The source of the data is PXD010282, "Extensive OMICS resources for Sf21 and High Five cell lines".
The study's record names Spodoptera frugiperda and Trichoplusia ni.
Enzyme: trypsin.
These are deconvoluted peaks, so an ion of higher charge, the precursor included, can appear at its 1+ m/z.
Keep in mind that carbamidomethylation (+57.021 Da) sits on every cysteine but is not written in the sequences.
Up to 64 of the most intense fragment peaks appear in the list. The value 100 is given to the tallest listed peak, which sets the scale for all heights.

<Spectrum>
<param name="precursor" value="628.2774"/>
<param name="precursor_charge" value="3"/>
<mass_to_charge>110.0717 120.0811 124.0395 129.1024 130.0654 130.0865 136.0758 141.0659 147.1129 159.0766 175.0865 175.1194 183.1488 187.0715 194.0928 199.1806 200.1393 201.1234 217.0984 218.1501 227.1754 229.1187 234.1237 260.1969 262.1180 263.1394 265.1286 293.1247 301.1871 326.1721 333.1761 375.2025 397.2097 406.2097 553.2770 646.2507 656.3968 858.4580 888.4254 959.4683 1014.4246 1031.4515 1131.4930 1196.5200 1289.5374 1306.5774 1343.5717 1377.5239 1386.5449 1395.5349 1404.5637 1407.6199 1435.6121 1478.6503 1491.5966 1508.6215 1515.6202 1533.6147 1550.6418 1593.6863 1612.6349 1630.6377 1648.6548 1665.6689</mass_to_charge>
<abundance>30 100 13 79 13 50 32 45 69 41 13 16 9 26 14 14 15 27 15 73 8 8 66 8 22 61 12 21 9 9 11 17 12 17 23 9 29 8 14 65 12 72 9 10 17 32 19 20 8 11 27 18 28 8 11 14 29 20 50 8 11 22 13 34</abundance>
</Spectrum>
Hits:
1. NFLIYVQDFQEDDAK, carrying a calcium ion in place of two protons (+37.947 Da) at an undetermined site - strong
Neutral mass: 1881.810 Da
Explained peaks:
mz,ion
120.08,imm(F)
129.10,y(1)-H2O+
130.09,y(1)-NH3+
136.08,imm(Y)
147.11,y(1)+
159.08,internal DA-CO
187.07,internal DA
199.18,internal LI-CO
200.14,y(2)-H2O+
201.12,y(2)-NH3+
218.15,y(2)+
227.18,internal LI
234.12,a(2)+
262.12,b(2)+
263.14,internal YV
333.18,y(3)+
375.20,b(3)+
1014.42,b(8)-NH3+
1031.45,b(8)+
1306.58,b(10)+
1377.52,y(11)-H2O+
1395.53,y(11)+
1407.62,a(11)+
1435.61,b(11)+
1491.60,y(12)-NH3+
1508.62,y(12)+
1533.61,b(12)-NH3+
1550.64,b(12)+
1648.65,b(13)-NH3+
1665.67,b(13)+